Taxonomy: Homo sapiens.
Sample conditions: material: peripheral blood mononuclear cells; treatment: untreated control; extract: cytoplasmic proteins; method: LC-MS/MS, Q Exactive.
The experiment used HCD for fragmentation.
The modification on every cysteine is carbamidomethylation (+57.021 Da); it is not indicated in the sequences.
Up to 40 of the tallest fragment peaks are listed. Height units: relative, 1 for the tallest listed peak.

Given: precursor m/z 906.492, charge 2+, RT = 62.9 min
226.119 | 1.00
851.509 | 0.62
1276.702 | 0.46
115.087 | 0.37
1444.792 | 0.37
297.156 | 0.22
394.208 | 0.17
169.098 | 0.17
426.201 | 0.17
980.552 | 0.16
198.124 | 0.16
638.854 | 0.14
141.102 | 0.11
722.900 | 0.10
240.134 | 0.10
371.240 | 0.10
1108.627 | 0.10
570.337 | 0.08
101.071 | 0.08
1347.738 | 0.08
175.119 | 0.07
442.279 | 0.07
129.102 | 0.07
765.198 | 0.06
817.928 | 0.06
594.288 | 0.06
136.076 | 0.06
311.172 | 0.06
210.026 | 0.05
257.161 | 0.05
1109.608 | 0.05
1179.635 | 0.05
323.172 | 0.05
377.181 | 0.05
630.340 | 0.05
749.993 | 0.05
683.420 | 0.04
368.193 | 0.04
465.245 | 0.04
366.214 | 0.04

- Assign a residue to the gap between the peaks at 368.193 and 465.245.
  Here the gap is 97.052, a match for proline (P) with its residue mass of 97.053.

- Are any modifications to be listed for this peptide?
  No.

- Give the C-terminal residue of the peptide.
  R (arginine).

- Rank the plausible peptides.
  AAPQPAPAQEPAIQAPVR
Conf.: 0.99

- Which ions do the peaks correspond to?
  101.07 → Imm-Q
115.09 → a2
141.10 → int(AP-CO)
169.10 → int(AP)
175.12 → y1
198.12 → int(PQ-CO)
226.12 → int(PQ)
240.13 → b3
257.16 → y2-NH3
297.16 → int(APQ)
323.17 → int(PQP)
368.19 → b4
371.24 → y3
394.21 → int(APQP)
426.20 → int(PAQE)
442.28 → y4
465.25 → b5
570.34 → y5
594.29 → int(PAPAQE)
630.34 → y12-NH3 2+
638.85 → y12 2+
683.42 → y6
722.90 → y14 2+
851.51 → y8
980.55 → y9
1276.70 → y12
1347.74 → y13
1444.79 → y14

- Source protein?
  AP2-associated protein kinase 1 (AAK1, Q2M2I8), residues 581 to 598.

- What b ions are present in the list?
  b3, b4 and b5.

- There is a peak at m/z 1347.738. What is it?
  It is y13 at m/z 1347.738: the last 13 residues (APAQEPAIQAPVR), charge 1+.